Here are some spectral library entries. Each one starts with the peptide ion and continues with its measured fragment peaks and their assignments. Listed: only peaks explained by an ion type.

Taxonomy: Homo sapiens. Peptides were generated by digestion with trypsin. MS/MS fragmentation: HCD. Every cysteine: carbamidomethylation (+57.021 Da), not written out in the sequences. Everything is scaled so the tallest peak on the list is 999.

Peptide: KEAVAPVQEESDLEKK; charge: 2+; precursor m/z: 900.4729
101.1081	51	a1
129.1030	925	y1-18
130.0868	89	y1-17
143.1186	48	int AV-28
147.1134	99	y1
169.1340	110	int PV-28
171.1132	73	int AV
197.1290	50	int PV
201.0880	75	int EA
240.1352	390	b2-18
241.1191	70	b2-17
257.1980	49	y2-18
258.1459	274	b2
275.2086	230	y2
282.1461	49	int EAV-18
300.1563	76	int EAV
301.1883	150	a3
311.1732	205	b3-18
312.1560	91	b3-17
325.1887	131	int PVQ
329.1836	311	b3
371.1936	48	int EAVA
386.2391	47	y3-18
387.1527	49	int QEE
404.2525	48	y3
410.2432	77	b4-18
428.2530	181	b4
471.2942	230	a5
481.2787	74	b5-18
499.2901	353	b5
517.3366	148	y4
583.2752	86	int PVQEE
651.3350	118	y11(2+)
686.8576	75	y12(2+)
719.3935	136	y6
977.4832	132	y8
1088.5129	91	y9-17
1105.5404	105	y9
1204.6024	65	y10
1283.6455	135	y11-18
1301.6638	999	y11
1354.6976	61	y12-18
1372.7013	432	y12
1471.7766	99	y13
1542.8013	110	y14
Conf.: confident, 98%